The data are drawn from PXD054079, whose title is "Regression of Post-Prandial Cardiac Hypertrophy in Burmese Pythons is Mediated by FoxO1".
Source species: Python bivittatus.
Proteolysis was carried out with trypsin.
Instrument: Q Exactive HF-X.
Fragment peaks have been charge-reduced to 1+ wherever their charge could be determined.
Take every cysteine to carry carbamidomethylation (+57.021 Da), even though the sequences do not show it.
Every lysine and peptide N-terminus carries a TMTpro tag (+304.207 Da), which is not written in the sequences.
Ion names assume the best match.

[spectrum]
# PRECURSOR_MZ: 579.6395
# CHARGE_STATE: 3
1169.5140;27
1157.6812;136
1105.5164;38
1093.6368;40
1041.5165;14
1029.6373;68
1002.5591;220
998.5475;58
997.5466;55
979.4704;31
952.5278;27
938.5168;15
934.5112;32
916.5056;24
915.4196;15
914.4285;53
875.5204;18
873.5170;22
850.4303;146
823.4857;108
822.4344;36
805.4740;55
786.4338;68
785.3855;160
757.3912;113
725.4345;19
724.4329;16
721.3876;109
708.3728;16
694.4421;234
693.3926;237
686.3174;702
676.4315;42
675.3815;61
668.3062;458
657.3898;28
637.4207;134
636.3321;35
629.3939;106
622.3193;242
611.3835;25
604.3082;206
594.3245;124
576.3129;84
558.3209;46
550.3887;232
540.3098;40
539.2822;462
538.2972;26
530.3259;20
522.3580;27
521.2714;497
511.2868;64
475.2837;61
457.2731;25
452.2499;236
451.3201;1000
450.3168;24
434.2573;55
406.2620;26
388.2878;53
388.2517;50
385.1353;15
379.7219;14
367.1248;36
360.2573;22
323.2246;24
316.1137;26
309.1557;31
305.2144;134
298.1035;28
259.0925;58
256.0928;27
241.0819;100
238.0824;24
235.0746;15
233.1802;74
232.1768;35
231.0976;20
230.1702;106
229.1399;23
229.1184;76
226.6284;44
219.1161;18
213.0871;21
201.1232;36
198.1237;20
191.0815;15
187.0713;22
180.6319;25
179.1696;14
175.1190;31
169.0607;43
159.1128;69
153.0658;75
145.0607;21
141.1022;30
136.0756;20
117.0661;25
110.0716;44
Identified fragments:
y(1)+ 451.3201
y(2)+ 550.3887
y(3)+ 637.4207
y(4)+ 694.4421
y(5)+ 823.4857
y(6)+ 952.5278
b(1)+ 452.2499
b(2)+ 539.2822
b(3)+ 686.3174
b(4)+ 785.3855
b(5)+ 914.4285
y(4)-H2O+ 676.4315
y(5)-H2O+ 805.4740
y(6)-H2O+ 934.5112
b(2)-CH4SO+ 475.2837
b(2)-H2O+ 521.2714
b(3)-CH4SO+ 622.3193
b(3)-H2O+ 668.3062
b(4)-CH4SO+ 721.3876
b(5)-CH4SO+ 850.4303
b(6)-CH4SO+ 979.4704
b(8)-H2O+ 1169.5140
a(2)+ 511.2868
a(4)+ 757.3912
int(GS-CO) 117.0661
int(GS) 145.0607
int(EG-H2O) 169.0607
int(EG) 187.0713
int(VE-CO) 201.1232
int(VE) 229.1184
int(EE-CO) 231.0976
int(SM(ox)) 235.0746
int(EE-H2O) 241.0819
int(EE) 259.0925
int(EEG-H2O) 298.1035
int(EEG) 316.1137
intact tag 305.2144
Match: M(ox)SM(ox)VEEGSVK, 99%
Chemical formula: C60[13C]14H127N13[15N]4O25S2
Calculated mass: 1735.8982 Da
Precursor mass error: -0.9 ppm
Share of listed intensity explained: 66%
Cleavages seen: 9 of 9
Precursor neutral mass: 1735.897 Da
Residues the ladder does not order: none